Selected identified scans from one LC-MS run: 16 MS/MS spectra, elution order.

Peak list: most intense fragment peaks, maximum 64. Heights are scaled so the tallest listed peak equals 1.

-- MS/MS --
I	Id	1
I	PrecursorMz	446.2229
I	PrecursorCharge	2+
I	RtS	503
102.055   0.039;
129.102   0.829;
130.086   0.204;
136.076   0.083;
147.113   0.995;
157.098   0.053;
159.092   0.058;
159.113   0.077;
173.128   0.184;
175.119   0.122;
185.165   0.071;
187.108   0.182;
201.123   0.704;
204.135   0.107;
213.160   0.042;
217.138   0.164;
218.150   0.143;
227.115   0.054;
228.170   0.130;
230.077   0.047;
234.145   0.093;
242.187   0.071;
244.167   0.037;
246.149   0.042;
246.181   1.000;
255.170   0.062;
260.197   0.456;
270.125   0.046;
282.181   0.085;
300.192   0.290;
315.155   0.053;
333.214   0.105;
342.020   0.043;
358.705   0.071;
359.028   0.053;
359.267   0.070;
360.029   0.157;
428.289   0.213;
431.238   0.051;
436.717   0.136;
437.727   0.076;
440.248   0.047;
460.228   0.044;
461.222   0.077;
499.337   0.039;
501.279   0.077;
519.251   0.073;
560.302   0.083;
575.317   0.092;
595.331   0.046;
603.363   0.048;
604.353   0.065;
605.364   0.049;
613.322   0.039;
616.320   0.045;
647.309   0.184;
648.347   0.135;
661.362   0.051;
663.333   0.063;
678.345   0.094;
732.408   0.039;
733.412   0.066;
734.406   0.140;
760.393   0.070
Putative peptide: MLQQESR (90%)
Precursor error: +3.6 ppm
Interpreted peaks:
175.119	y1
519.251	y4
647.309	y5
760.393	y6
315.155	y5-H2O^2
217.138	a2
102.055	E immonium

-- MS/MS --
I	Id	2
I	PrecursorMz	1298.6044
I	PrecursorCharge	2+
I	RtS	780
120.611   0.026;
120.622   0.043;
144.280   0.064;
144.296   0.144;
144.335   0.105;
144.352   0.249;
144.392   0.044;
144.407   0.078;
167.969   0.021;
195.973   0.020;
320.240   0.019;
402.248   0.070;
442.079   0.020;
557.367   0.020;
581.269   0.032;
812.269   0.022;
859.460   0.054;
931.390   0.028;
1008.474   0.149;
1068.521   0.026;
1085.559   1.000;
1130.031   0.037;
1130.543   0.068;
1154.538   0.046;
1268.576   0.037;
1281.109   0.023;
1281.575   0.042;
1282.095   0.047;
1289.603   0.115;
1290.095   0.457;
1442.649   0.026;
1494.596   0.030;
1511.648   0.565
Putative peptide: HAEKDRSNSENQDPELSQEGLGR (90%)
Precursor error: +1.3 ppm
Interpreted peaks:
402.248	y4
859.460	y8
1085.559	y10
1008.474	y18^2
1130.031	y20^2
581.269	b5
1154.538	b10
1268.576	b11
1511.648	b13
1068.521	y10-NH3
1494.596	b13-NH3
1289.603	prec-H2O^2
1290.095	prec-NH3^2
1130.543	y20^2 M+1

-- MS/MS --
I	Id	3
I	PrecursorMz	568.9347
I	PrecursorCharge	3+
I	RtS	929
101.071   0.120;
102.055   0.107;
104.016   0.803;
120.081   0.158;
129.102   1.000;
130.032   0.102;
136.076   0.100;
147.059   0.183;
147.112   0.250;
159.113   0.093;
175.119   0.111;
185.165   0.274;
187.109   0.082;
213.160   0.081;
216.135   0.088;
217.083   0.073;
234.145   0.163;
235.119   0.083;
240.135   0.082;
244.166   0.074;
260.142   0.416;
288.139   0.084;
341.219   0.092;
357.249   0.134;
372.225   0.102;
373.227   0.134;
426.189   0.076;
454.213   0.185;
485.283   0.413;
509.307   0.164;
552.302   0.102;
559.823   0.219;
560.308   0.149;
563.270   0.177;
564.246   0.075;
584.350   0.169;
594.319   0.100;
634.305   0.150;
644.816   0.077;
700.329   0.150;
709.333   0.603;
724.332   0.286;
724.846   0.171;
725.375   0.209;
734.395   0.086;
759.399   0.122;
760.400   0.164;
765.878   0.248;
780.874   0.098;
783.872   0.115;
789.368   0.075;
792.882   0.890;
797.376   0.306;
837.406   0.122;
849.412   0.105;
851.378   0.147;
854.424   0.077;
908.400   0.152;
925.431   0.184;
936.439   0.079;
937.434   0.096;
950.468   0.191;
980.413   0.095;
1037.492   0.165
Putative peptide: C[+71.0371]IERYDESEFKSK (90%)
Interpreted peaks:
147.112	y1
234.145	y2
509.307	y4
725.375	y6
854.424	y7
644.816	y10^2
709.333	y11^2
765.878	y12^2
288.139	b2
851.378	b6
426.189	b6^2
980.413	b7
129.102	y1-H2O
216.135	y2-H2O
837.406	y7-NH3
700.329	y11-H2O^2
147.059	a1
260.142	a2
102.055	E immonium
120.081	F immonium
136.076	Y immonium

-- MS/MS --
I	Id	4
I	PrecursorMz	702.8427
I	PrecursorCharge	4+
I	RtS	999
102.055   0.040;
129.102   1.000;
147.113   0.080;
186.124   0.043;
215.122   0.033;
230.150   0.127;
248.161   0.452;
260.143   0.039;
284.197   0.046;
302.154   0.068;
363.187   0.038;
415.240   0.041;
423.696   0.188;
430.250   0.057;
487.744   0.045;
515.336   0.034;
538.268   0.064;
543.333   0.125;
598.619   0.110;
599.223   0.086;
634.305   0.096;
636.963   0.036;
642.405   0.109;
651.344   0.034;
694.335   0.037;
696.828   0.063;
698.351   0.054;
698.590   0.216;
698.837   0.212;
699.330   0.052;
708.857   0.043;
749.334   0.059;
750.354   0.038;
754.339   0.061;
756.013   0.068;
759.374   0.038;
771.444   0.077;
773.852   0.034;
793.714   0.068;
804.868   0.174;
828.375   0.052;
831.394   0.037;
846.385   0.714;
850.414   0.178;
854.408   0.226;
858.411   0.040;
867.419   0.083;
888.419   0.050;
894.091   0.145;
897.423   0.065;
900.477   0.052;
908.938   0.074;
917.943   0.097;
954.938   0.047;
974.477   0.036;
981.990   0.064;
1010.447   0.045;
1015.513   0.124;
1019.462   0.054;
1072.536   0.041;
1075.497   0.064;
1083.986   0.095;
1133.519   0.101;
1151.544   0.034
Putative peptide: KMGLIVEEDGKTDTSETKPDAAEDTK (99%)
Precursor error: +1.2 ppm
Interpreted peaks:
147.113	y1
248.161	y2
363.187	y3
634.305	y6
749.334	y7
846.385	y8
423.696	y8^2
974.477	y9
487.744	y9^2
538.268	y10^2
696.828	y13^2
754.339	y14^2
804.868	y15^2
897.423	y17^2
598.619	y17^3
954.938	y18^2
636.963	y18^3
1019.462	y19^2
1083.986	y20^2
1133.519	y21^2
756.013	y21^3
793.714	y22^3
831.394	y23^3
850.414	y24^3
894.091	y25^3
260.143	b2
430.250	b4
543.333	b5
642.405	b6
771.444	b7
900.477	b8
1015.513	b9
1072.536	b10
651.344	b12^2
708.857	b13^2
759.374	b14^2
867.419	b16^2
917.943	b17^2
981.990	b18^2
854.408	b24^3
129.102	y1-H2O
230.150	y2-H2O
828.375	y8-H2O
888.419	y17-H2O^2
1010.447	y19-H2O^2
858.411	b16-H2O^2
908.938	b17-H2O^2
515.336	a5
698.590	prec-NH3^4
186.124	int GK
284.197	int GLI
302.154	int MGL
415.240	int MGLI
102.055	E immonium
698.837	prec-NH3^4 M+1

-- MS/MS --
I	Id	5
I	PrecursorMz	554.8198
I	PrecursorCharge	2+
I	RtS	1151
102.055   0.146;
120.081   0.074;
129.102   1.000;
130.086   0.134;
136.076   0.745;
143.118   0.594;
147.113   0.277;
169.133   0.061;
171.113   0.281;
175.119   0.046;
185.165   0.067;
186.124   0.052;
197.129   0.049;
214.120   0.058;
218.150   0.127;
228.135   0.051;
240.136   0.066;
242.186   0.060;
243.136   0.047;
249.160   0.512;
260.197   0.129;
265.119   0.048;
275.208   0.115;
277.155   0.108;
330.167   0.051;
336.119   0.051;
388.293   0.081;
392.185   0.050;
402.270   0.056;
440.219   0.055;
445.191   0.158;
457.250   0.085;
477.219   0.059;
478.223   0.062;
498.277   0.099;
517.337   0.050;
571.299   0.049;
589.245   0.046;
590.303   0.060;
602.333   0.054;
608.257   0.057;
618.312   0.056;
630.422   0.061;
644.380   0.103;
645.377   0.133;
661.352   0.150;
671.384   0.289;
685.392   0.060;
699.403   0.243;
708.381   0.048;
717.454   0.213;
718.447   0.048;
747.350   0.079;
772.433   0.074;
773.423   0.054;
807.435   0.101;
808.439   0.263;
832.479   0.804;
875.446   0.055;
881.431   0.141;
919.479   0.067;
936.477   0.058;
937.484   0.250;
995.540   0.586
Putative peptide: IYDSLEIKK (99%)
Precursor error: +6.7 ppm
Interpreted peaks:
147.113	y1
275.208	y2
388.293	y3
517.337	y4
630.422	y5
717.454	y6
832.479	y7
995.540	y8
498.277	y8^2
277.155	b2
392.185	b3
129.102	y1-H2O
130.086	y1-NH3
249.160	a2
330.167	int SLE
445.191	int DSLE
102.055	E immonium
136.076	Y immonium

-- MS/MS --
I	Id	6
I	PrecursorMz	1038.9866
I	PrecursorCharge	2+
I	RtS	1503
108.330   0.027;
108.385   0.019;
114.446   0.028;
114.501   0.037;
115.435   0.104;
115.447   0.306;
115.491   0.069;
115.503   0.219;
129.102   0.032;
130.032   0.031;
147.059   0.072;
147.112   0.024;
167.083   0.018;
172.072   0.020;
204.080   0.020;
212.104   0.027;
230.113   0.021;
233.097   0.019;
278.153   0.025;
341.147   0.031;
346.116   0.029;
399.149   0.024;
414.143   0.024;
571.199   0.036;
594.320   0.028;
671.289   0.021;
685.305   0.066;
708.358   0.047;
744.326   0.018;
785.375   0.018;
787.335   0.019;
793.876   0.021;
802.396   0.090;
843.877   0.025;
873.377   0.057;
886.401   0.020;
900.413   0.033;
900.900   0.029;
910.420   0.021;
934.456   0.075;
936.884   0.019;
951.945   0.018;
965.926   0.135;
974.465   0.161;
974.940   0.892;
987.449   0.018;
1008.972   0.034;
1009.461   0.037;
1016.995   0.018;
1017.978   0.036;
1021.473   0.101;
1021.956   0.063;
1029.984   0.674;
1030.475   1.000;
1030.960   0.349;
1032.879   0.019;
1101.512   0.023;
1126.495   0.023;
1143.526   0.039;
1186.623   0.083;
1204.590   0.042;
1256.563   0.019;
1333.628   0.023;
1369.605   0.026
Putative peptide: ESQENRENRPEWMIMK (99%)
Precursor error: +3.3 ppm
Interpreted peaks:
147.112	y1
278.153	y2
708.358	y5
934.456	y7
1204.590	y9
1333.628	y10
802.396	y12^2
974.465	y15^2
744.326	b6
873.377	b7
1143.526	b9
1369.605	b11
685.305	b11^2
843.877	b13^2
900.413	b14^2
965.926	b15^2
129.102	y1-H2O
793.876	y12-NH3^2
571.199	b5-NH3
1126.495	b9-NH3
1029.984	prec-H2O^2
1030.475	prec-NH3^2

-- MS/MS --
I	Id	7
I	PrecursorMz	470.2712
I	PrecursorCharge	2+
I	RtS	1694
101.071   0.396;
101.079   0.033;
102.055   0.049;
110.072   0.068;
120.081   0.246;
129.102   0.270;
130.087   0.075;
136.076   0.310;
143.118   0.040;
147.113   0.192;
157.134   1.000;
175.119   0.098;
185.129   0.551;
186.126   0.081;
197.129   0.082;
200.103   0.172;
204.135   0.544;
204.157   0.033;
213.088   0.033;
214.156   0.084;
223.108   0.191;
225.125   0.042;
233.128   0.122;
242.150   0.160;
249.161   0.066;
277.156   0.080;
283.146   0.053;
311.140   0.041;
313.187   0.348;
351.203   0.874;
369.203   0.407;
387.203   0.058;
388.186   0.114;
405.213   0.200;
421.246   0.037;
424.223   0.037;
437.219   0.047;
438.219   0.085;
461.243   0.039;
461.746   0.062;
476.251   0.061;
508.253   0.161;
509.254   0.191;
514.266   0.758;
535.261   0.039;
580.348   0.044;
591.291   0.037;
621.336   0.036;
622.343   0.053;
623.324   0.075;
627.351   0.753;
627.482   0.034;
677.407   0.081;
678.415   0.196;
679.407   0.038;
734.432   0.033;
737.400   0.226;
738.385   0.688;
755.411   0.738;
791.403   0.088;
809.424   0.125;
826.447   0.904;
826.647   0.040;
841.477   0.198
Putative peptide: LAQLYFGK (99%)
Precursor error: +5.6 ppm
Interpreted peaks:
147.113	y1
204.135	y2
351.203	y3
514.266	y4
627.351	y5
755.411	y6
826.447	y7
185.129	b2
313.187	b3
129.102	y1-H2O
130.087	y1-NH3
186.126	y2-H2O
738.385	y6-NH3
809.424	y7-NH3
405.213	y7-NH3^2
157.134	a2
200.103	int AQ
214.156	int QL-CO
242.150	int QL
249.161	int LY-CO
277.156	int LY
283.146	int YF-CO
311.140	int YF
424.223	int LYF
476.251	int AQLY
101.071	Q immonium
120.081	F immonium
136.076	Y immonium

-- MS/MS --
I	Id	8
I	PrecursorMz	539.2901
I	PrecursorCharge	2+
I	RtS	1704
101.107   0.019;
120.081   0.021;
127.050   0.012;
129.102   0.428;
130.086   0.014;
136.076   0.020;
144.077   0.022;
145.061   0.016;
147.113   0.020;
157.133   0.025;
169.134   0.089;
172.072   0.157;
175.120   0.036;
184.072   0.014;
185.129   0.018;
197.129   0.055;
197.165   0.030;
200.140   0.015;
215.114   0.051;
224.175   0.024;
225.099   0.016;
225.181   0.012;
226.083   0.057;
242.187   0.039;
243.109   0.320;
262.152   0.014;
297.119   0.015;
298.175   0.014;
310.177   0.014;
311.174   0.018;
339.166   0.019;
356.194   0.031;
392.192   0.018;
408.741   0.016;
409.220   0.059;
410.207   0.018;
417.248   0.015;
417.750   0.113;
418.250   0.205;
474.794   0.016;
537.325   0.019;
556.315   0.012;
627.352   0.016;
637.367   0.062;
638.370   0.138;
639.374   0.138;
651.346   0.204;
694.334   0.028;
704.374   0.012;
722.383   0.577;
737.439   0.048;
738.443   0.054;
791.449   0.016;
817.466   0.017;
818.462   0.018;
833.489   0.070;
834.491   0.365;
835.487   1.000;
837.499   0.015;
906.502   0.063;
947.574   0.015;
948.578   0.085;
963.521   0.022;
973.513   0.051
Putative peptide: NGAIALEFSR (99%)
Precursor error: +3.9 ppm
Interpreted peaks:
175.120	y1
262.152	y2
409.220	y3
651.346	y5
722.383	y6
906.502	y8
963.521	y9
172.072	b2
243.109	b3
356.194	b4
392.192	y3-NH3
704.374	y6-H2O
817.466	y7-H2O
225.099	b3-H2O
226.083	b3-NH3
339.166	b4-NH3
410.207	b5-NH3
144.077	a2
215.114	a3
120.081	F immonium

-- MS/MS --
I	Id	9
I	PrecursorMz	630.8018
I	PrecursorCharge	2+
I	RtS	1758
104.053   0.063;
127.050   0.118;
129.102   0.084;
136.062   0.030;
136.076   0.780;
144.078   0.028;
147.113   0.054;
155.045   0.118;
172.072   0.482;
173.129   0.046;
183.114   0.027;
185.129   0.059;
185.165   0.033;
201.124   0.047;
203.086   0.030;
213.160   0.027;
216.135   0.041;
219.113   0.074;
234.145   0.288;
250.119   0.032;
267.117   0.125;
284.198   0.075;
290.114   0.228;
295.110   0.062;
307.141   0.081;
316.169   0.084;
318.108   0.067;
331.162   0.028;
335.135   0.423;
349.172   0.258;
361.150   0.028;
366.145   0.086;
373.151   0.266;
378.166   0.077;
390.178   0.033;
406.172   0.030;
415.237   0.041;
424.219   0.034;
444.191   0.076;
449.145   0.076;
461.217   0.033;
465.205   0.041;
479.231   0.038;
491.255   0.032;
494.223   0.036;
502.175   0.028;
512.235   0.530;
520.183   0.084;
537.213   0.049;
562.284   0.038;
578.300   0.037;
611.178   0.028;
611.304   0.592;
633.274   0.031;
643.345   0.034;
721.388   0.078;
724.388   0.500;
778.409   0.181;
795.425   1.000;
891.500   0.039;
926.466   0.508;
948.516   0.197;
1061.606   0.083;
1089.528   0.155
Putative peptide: GNYMAIVYDSK (99%)
Precursor error: +2.7 ppm
Interpreted peaks:
147.113	y1
234.145	y2
349.172	y3
512.235	y4
611.304	y5
724.388	y6
795.425	y7
926.466	y8
1089.528	y9
172.072	b2
335.135	b3
537.213	b5
129.102	y1-H2O
216.135	y2-H2O
331.162	y3-H2O
494.223	y4-H2O
155.045	b2-NH3
318.108	b3-NH3
449.145	b4-NH3
520.183	b5-NH3
633.274	b6-NH3
144.078	a2
307.141	a3
185.129	int AI
185.165	int IV-CO
203.086	int MA
213.160	int IV
267.117	int YM-CO
284.198	int AIV
295.110	int YM
316.169	int MAI
366.145	int YMA
378.166	int VYD
415.237	int MAIV
479.231	int YMAI
104.053	M immonium
136.076	Y immonium

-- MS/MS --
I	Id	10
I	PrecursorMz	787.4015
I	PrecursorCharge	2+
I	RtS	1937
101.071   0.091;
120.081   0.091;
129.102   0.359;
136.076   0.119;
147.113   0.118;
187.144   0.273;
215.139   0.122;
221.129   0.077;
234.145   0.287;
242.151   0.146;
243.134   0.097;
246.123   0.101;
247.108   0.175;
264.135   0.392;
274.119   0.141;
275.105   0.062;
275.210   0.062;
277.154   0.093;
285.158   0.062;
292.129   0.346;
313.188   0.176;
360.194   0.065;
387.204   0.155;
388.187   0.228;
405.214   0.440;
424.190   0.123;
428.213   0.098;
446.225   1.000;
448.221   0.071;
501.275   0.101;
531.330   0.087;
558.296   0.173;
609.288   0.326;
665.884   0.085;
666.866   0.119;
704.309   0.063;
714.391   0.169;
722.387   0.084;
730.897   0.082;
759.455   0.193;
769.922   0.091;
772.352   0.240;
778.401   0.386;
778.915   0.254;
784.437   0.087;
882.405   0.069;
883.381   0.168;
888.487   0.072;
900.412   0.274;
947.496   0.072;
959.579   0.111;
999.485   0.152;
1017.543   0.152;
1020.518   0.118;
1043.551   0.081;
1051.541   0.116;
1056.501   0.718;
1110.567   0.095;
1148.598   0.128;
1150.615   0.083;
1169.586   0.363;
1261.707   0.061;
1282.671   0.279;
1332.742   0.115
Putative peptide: M[Oxidation]YLVYSEVPTSLR (90%)
Precursor error: +1.7 ppm
Interpreted peaks:
888.487	y8
1051.541	y9
1150.615	y10
424.190	b3
247.108	b2-CH4SO
360.194	b3-CH4SO
778.401	prec-H2O^2
136.076	Y immonium

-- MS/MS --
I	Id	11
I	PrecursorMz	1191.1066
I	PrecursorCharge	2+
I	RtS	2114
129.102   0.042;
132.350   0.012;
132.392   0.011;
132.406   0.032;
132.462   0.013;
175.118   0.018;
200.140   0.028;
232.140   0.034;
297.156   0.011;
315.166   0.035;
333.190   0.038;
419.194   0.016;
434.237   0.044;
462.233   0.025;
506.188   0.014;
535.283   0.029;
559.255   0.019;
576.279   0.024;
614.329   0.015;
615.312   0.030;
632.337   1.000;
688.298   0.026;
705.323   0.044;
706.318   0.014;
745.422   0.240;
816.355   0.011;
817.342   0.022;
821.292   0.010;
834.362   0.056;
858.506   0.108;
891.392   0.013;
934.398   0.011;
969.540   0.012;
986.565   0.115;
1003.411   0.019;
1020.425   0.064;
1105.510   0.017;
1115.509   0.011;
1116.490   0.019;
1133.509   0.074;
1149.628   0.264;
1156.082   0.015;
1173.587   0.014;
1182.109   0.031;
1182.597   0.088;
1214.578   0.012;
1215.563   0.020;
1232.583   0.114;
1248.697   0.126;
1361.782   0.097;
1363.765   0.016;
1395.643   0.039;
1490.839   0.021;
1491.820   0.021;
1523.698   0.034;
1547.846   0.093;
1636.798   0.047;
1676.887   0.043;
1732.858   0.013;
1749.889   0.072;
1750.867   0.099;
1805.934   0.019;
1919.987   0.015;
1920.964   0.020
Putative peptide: AKDFNEEGELVYQIIPTTTGR (98%)
Precursor error: +3.2 ppm
Interpreted peaks:
175.118	y1
232.140	y2
333.190	y3
434.237	y4
535.283	y5
632.337	y6
745.422	y7
858.506	y8
986.565	y9
1149.628	y10
1248.697	y11
1361.782	y12
1490.839	y13
1547.846	y14
1676.887	y15
1805.934	y16
1919.987	y17
200.140	b2
315.166	b3
462.233	b4
576.279	b5
705.323	b6
834.362	b7
891.392	b8
1020.425	b9
1133.509	b10
1232.583	b11
1395.643	b12
1523.698	b13
1636.798	b14
1749.889	b15
614.329	y6-H2O
615.312	y6-NH3
969.540	y9-NH3
297.156	b3-H2O
559.255	b5-NH3
688.298	b6-NH3
816.355	b7-H2O
817.342	b7-NH3
1003.411	b9-NH3
1115.509	b10-H2O
1116.490	b10-NH3
1214.578	b11-H2O
1215.563	b11-NH3
1732.858	b15-NH3
1182.109	prec-H2O^2
1182.597	prec-NH3^2
506.188	int DFNE

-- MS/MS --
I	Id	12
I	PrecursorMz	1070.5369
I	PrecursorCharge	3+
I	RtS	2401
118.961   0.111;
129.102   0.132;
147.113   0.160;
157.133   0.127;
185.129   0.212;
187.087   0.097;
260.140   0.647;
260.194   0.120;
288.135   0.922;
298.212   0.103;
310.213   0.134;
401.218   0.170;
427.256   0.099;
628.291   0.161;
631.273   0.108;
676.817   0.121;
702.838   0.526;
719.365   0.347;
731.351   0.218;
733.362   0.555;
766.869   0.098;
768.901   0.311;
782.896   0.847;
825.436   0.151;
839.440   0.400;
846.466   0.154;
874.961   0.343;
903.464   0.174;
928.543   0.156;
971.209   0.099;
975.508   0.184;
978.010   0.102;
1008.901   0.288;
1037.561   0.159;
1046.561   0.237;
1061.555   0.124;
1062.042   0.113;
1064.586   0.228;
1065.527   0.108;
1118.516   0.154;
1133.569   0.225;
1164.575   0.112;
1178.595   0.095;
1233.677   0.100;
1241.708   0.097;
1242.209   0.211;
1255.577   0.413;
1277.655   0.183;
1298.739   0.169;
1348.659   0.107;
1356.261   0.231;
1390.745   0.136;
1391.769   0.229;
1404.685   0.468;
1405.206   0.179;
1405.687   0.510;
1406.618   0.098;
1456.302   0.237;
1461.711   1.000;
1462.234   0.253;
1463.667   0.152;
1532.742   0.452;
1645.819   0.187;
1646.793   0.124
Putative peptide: TWLDDMKLDHPLVIAGPC[+71.0371]SAETEEQVLK (90%)
Interpreted peaks:
147.113	y1
260.194	y2
846.466	y7
975.508	y8
1133.569	y10
1404.685	y12
702.838	y12^2
1461.711	y13
731.351	y13^2
1532.742	y14
766.869	y14^2
1645.819	y15
978.010	y18^2
1046.561	y19^2
1405.206	y25^2
288.135	b2
401.218	b3
631.273	b5
1118.516	b9
1255.577	b10
628.291	b10^2
676.817	b11^2
733.362	b12^2
782.896	b13^2
839.440	b14^2
874.961	b15^2
903.464	b16^2
129.102	y1-H2O
260.140	a2
157.133	int IA-CO
185.129	int IA
310.213	int PLV
1405.687	y12 M+1

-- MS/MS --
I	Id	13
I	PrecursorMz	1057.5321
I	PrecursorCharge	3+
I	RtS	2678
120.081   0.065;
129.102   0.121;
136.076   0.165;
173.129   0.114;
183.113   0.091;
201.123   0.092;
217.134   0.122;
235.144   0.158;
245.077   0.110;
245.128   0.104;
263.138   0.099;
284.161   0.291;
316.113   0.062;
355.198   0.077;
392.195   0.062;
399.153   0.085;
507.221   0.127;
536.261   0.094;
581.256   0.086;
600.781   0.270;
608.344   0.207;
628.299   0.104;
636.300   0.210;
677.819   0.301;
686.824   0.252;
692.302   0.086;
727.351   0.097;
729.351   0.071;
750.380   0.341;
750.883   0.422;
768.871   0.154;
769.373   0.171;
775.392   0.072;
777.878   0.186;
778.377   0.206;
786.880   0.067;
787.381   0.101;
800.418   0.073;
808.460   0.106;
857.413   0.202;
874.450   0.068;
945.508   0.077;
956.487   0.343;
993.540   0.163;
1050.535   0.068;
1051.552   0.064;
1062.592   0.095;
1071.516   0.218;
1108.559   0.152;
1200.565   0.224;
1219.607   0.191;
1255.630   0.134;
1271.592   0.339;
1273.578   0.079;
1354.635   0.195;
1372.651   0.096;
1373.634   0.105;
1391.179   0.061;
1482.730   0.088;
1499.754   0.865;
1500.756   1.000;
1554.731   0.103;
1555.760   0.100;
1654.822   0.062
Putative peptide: VIYHDTQVDEATVTVPFFDGQTVSFNLK (99%)
Precursor error: +4.3 ppm
Interpreted peaks:
608.344	y5
808.460	y7
993.540	y9
1108.559	y10
1255.630	y11
1499.754	y13
750.380	y13^2
1050.535	y19^2
729.351	b6
857.413	b7
956.487	b8
1071.516	b9
536.261	b9^2
1200.565	b10
600.781	b10^2
1271.592	b11
636.300	b11^2
1372.651	b12
686.824	b12^2
786.880	b14^2
129.102	y1-H2O
1482.730	y13-NH3
1354.635	b12-H2O
677.819	b12-H2O^2
727.351	b13-H2O^2
1554.731	b14-H2O
777.878	b14-H2O^2
778.377	b14-NH3^2
1654.822	b15-NH3
173.129	int TV-CO
183.113	int TV-H2O
201.123	int TV
217.134	int PF-CO
245.077	int DE
245.128	int PF
316.113	int DEA
392.195	int PFF
507.221	int PFFD
692.302	int PFFDGQ
120.081	F immonium
136.076	Y immonium
750.883	y13^2 M+1
787.381	b14^2 M+1
1500.756	y13 M+1

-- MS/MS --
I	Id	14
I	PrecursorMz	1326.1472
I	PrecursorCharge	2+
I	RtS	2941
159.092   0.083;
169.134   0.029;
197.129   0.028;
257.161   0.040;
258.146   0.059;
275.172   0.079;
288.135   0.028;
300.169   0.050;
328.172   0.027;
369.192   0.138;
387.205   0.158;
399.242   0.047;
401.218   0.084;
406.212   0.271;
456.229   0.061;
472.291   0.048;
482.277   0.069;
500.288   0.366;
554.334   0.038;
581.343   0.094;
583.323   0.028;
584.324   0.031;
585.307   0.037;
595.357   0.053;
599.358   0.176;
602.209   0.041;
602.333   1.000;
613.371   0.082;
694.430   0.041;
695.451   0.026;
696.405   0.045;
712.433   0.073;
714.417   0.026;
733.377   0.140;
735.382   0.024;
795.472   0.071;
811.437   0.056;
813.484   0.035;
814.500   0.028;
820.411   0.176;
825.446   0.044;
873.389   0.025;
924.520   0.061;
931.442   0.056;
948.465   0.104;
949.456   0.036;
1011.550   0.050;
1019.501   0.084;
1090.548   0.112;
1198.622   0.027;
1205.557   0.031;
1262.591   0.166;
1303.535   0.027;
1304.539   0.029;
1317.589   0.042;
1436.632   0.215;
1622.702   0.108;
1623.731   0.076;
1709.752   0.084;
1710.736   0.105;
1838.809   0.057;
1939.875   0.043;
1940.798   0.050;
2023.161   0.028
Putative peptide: VTWLVLTESWC[+71.0371]GDAAQSMPVMQK (90%)
Interpreted peaks:
275.172	y2
406.212	y3
602.333	y5
733.377	y6
820.411	y7
948.465	y8
1019.501	y9
1090.548	y10
1205.557	y11
1262.591	y12
1436.632	y13
1622.702	y14
1709.752	y15
1838.809	y16
387.205	b3
500.288	b4
599.358	b5
712.433	b6
813.484	b7
257.161	y2-H2O
258.146	y2-NH3
585.307	y5-NH3
931.442	y8-NH3
369.192	b3-H2O
482.277	b4-H2O
581.343	b5-H2O
694.430	b6-H2O
795.472	b7-H2O
924.520	b8-H2O
1011.550	b9-H2O
472.291	a4
169.134	int PV-CO
197.129	int PV
288.135	int TW
300.169	int WL
328.172	int MPV
399.242	int WLV
401.218	int TWL
456.229	int PVMQ
159.092	W immonium

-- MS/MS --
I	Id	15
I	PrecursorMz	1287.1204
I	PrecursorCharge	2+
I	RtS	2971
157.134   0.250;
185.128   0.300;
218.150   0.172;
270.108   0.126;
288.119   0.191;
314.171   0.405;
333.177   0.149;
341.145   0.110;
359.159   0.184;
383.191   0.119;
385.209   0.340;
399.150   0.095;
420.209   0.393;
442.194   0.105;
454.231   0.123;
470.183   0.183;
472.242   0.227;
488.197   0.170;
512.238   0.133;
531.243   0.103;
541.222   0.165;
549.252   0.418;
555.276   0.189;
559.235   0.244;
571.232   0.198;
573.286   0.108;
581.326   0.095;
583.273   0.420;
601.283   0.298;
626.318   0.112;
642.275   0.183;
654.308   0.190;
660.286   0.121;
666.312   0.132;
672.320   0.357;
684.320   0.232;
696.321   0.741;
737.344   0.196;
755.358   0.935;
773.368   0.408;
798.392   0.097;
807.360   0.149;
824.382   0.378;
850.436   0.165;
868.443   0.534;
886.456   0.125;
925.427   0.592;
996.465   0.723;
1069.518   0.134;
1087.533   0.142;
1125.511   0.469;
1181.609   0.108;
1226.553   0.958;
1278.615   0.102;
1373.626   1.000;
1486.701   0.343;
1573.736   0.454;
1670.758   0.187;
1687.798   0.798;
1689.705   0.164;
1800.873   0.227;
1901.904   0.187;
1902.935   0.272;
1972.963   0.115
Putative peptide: AIEASEATINSLFTEATQFESDAK (99%)
Precursor error: +3.2 ppm
Interpreted peaks:
218.150	y2
333.177	y3
420.209	y4
549.252	y5
696.321	y6
824.382	y7
925.427	y8
996.465	y9
1125.511	y10
1226.553	y11
1373.626	y12
1486.701	y13
1573.736	y14
1687.798	y15
1800.873	y16
1901.904	y17
1972.963	y18
185.128	b2
314.171	b3
385.209	b4
472.242	b5
601.283	b6
672.320	b7
773.368	b8
886.456	b9
1087.533	b11
531.243	y5-H2O
807.360	y7-NH3
1670.758	y15-NH3
454.231	b5-H2O
583.273	b6-H2O
654.308	b7-H2O
755.358	b8-H2O
868.443	b9-H2O
1069.518	b11-H2O
157.134	a2
573.286	a6
1278.615	prec-NH3^2
270.108	int EAS-H2O
288.119	int EAS
359.159	int ASEA

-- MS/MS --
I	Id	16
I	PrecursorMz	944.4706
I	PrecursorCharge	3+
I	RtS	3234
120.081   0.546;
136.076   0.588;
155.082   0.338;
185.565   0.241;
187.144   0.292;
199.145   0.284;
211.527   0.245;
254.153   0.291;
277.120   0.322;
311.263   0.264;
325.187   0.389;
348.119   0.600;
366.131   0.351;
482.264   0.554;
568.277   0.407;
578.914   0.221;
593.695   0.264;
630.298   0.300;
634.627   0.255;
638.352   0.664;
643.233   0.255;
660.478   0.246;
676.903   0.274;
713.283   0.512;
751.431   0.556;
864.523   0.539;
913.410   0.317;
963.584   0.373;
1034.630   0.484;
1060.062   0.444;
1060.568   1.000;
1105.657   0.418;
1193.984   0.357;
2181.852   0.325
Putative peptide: DSYFEAPGVAQDFNGQAAVILGVFSTK (90%)
Precursor error: +3.0 ppm
Interpreted peaks:
482.264	y4
638.352	y6
751.431	y7
864.523	y8
963.584	y9
1034.630	y10
1105.657	y11
1060.062	y21^2
366.131	b3
713.283	b6
348.119	b3-H2O
155.082	int PG
277.120	int FE
325.187	int APGV
568.277	int PGVAQD
120.081	F immonium
136.076	Y immonium
1060.568	y21^2 M+1

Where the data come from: Species listed for the study: Cellulophaga lytica and Pseudosulfitobacter pseudonitzschiae. Cells harvested from RMAR agar plates, lysed in SDS/DTT buffer by sonication, digested using protein aggregation capture on microparticles; nano-LC (nLC1000) Orbitrap Exploris 480 data-dependent MS/MS, label-free quantification with MaxQuant. Experimental condition: material: cells from agar colonies; medium: RMAR agar (1.2% agar). Enzymatic digestion was performed using trypsin. Fragmentation: HCD; instrument: Orbitrap Exploris 480.